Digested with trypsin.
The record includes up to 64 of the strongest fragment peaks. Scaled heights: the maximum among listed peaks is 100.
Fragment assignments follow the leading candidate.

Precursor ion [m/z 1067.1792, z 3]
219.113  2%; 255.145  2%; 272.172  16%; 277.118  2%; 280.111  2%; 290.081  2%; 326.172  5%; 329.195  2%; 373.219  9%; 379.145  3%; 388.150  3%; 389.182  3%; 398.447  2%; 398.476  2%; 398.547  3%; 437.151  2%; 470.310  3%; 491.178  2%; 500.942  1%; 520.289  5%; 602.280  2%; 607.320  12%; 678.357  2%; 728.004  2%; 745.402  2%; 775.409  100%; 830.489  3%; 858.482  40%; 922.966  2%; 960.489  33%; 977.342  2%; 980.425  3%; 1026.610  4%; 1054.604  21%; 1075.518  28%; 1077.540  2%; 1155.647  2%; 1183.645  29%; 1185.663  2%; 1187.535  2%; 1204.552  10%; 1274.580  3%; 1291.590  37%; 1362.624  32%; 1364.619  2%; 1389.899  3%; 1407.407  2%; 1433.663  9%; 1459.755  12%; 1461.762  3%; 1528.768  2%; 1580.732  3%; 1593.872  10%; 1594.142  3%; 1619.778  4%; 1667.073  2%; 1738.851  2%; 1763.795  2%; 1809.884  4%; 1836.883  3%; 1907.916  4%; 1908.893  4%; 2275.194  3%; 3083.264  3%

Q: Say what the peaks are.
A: 272.172 [y2]; 373.219 [y3]; 520.289 [y4]; 607.320 [y5]; 678.357 [y6]; 775.409 [y7]; 960.489 [y9]; 1075.518 [y10]; 1204.552 [y11]; 1291.590 [y12]; 1362.624 [y13]; 1433.663 [y14]; 1580.732 [y15]; 470.310 [b4]; 858.482 [b7]; 1054.604 [b9]; 1183.645 [b10]; 1459.755 [b12]; 1619.778 [b13]; 255.145 [y2-17]; 1187.535 [y11-17]; 830.489 [a7]; 1026.610 [a9]; 1155.647 [a10]; 219.113 [internal FA]; 277.118 [internal EF]; 290.081 [internal EC(+57.02)]; 326.172 [internal PVE]; 379.145 [internal C(+57.02)FA]; 389.182 [internal PYQ]; 437.151 [internal FEC(+57.02)]; 602.280 [internal PVEFE]

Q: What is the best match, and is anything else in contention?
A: LTVRPYQPVEFEC(+57.02)FAASEDGQPASFTPR (confidence 0.99)

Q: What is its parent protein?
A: Low-density lipoprotein receptor (Ldl) (A0A3Q0KD55), residues 650 to 677 (other genes whose proteins hold it: 2).